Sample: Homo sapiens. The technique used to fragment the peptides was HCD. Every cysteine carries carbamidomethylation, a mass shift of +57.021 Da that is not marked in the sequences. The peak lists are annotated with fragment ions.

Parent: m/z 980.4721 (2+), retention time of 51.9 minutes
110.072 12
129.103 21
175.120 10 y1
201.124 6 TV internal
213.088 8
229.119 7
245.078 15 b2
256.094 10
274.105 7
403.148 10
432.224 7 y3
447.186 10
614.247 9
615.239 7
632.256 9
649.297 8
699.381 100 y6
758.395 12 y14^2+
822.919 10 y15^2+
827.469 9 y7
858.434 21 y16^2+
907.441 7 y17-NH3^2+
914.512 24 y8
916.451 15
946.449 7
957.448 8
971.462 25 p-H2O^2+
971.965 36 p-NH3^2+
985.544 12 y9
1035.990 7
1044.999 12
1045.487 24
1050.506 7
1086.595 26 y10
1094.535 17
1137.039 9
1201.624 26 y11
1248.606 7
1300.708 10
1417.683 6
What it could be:
* EDAENTVDTASKPGLQER, probability 0.99
Formula: C79H130N24O34; Taxon: Homo sapiens; Neutral mass: 1958.930 Da; Residues whose order the peaks leave open: E1-D2, N5-V7, P13-L15, Q16-E17